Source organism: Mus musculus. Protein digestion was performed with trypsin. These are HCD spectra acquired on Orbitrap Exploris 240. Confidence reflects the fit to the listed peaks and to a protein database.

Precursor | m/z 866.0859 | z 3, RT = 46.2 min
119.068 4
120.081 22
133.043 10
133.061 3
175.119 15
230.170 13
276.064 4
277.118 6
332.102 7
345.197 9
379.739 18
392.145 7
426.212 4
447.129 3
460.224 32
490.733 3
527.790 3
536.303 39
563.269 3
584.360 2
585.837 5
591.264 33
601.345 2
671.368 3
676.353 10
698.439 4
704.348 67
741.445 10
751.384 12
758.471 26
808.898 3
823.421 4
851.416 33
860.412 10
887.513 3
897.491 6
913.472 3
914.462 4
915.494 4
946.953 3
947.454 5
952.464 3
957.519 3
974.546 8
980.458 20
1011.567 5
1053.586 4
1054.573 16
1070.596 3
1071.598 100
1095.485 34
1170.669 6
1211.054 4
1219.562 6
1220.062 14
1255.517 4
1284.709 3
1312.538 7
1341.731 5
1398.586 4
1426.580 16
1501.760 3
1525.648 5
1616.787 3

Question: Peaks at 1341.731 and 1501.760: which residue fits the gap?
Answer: The peaks are 160.029 apart, matching cysteine (C) with carbamidomethylation with residue mass 160.031.

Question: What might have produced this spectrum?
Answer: [TMT6plex]-DDMIFEDC[Carbamidomethyl]GNVPSEPK[TMT6plex]ER, almost certain

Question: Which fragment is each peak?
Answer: immonium F 120.08, immonium C(cam) 133.04, y(1) 175.12, intact tag 230.17, int. DC[Carbamidomethyl] 276.06, int. FE 277.12, int. C[Carbamidomethyl]GN 332.10, b(1) 345.20, y(4)++ 379.74, int. FED 392.15, int. DC[Carbamidomethyl]GN 447.13, b(2) 460.22, y(7)-NH3++ 527.79, y(7)++ 536.30, a(3) 563.27, int. EPK[TMT6plex] 584.36, y(8)++ 585.84, b(3) 591.26, y(10)++ 671.37, a(4) 676.35, b(4) 704.35, y(4)-NH3 741.45, y(11)++ 751.38, y(4) 758.47, y(12)++ 808.90, a(5) 823.42, b(5) 851.42, p-NH3+++ 860.41, y(5) 887.51, int. PSEPK[TMT6plex]E 897.49, y(14)++ 946.95, y(14)++ iso1 947.45, a(6) 952.46, y(6)-NH3 957.52, y(6) 974.55, b(6) 980.46, y(7)-H2O 1053.59, y(7)-NH3 1054.57, y(7) 1071.60, b(7) 1095.49, y(8) 1170.67, b(8) 1255.52, y(9) 1284.71, b(9) 1312.54, y(10) 1341.73, a(10) 1398.59, b(10) 1426.58, y(11) 1501.76, b(11) 1525.65, y(12) 1616.79

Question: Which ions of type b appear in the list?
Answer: b1, b2, b3, b4, b5, b6, b7, b8, b9, b10 and b11.